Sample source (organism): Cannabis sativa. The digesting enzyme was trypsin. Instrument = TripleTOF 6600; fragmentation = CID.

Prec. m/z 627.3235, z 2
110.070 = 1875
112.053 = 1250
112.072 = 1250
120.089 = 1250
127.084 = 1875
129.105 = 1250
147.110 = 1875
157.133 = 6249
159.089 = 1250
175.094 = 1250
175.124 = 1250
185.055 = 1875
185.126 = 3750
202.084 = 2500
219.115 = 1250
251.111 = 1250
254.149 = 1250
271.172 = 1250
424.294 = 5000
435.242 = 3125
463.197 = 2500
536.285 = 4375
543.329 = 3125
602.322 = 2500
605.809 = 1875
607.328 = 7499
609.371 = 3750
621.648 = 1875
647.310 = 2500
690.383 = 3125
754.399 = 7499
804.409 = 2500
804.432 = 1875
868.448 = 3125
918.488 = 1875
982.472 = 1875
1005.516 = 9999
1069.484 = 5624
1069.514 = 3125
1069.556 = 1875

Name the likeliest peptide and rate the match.
AISNNFATLM[Oxidation]R (0.99)

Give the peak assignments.
157.13 -> a2, 185.13 -> b2, 254.15 -> b3-18, 435.24 -> y3, 463.20 -> internal SNNF, 536.29 -> y4, 543.33 -> y5-64, 607.33 -> y5, 647.31 -> b6, 754.40 -> y6, 868.45 -> y7, 918.49 -> y8-64, 982.47 -> y8, 1005.52 -> y9-64, 1069.51 -> y9

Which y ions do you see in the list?
y3, y4, y5, y6, y7, y8 and y9.

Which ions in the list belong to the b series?
b2 and b6.

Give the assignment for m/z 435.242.
The ion observed at m/z 435.242 is y3. It represents the last 3 residues (LMR), charge 1+.